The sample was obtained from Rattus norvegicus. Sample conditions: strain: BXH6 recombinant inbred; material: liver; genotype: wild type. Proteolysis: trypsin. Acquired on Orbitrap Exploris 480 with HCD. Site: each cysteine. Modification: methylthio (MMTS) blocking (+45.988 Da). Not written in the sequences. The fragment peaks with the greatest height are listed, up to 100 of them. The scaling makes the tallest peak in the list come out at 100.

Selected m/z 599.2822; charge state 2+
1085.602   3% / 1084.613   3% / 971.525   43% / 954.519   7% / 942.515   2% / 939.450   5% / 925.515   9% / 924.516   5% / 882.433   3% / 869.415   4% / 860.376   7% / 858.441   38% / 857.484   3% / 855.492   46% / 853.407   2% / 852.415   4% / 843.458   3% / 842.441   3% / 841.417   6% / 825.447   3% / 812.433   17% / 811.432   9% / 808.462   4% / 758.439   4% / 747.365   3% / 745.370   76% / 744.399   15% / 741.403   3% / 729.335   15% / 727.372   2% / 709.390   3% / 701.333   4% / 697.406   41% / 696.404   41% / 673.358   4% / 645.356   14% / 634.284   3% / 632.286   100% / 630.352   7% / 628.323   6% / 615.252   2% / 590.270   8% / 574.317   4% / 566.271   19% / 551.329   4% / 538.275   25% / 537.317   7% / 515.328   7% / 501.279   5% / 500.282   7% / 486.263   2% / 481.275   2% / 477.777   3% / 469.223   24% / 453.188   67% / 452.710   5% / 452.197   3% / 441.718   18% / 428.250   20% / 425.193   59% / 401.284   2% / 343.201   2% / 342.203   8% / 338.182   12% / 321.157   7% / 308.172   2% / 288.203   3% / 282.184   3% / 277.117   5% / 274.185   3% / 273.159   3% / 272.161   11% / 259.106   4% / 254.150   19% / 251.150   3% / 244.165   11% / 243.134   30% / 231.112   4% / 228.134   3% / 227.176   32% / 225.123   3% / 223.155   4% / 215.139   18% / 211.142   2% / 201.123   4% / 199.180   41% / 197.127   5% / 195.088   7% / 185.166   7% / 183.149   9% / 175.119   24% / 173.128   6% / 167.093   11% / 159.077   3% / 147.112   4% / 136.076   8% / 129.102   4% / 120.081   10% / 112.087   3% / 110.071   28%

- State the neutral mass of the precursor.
  1196.550 Da, the result of (m/z minus 1.00728) times 2.

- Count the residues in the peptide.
  Number of residues: 9.

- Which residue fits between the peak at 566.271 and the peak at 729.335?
  The spacing comes out at 163.064. That corresponds to tyrosine (Y), residue mass 163.063.

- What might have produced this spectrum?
  1. (-17.03)-QFGHIYMYR [0.99]

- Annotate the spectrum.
  y1+ +R 175.119; y2+ +Y 338.182; y3+ +M 469.223; y4+ +Y 632.286; y5+ +I 745.370; y6+ +H 882.433; y6++ 441.718; y7+ +G 939.450; b2+ +(-17.03)-QF 259.106; b4+ +GH 453.188; b5+ +I 566.271; b6+ +Y 729.335; b7+ +M 860.376; y2-NH3+ 321.157; y3-NH3+ 452.197; a2+ 231.112; a4+ 425.193; a5+ 538.275; precursor-H2O++ 590.270; GHI internal 308.172; imm(H) 110.071; imm(R-NH3) 112.087; imm(F) 120.081; imm(Y) 136.076
Apparently also in the isolation window: ELVPIAAQLDK (2+), giving y1+ 147.112; b2+ 243.134; b3+ 342.203; y5+ 574.317; y6+ 645.356; y7+ 758.439; y8+ 855.492